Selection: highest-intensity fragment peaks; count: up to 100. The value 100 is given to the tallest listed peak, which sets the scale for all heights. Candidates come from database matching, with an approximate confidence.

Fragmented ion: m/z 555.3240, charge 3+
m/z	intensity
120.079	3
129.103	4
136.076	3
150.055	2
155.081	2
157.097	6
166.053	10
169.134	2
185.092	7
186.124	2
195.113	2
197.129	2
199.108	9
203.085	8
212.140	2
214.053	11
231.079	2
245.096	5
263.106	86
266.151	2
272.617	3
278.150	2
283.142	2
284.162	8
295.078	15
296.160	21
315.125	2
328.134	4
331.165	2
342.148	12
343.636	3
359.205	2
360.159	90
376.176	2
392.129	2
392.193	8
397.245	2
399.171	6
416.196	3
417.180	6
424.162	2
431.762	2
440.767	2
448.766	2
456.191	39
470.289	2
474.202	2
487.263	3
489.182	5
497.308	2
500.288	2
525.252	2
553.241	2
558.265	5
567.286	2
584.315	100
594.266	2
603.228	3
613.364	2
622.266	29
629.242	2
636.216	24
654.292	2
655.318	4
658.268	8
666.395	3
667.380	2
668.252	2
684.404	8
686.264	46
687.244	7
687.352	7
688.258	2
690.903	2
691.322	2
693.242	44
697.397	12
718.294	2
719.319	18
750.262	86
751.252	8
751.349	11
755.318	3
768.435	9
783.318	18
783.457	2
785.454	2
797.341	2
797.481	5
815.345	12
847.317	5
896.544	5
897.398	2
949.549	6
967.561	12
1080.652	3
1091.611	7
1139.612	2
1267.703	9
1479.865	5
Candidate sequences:
  SPVLKENKAIPQSPR 99%
Modified residues: none
Chemical formula: C73H126N22O22
Error: +5.1 ppm
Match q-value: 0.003
Organism: Homo sapiens
Fragment annotation:
584.32,y5
967.56,b9
697.40,y6
768.44,b7
1267.70,y11
284.16,b3
185.09,b2
157.10,a2
949.55,b9-H2O
1479.87,y13
896.54,y8
1080.65,b10
487.26,y4
448.77,b8++
266.15,b3-H2O
690.90,y12++
397.25,b4
567.29,y5-NH3
1139.61,y10
359.21,y3

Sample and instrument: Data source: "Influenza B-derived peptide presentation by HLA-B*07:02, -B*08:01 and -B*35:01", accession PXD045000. The sample was taken from Homo sapiens. The peptides were not produced by a protease digestion step. Acquisition instrument: Q Exactive.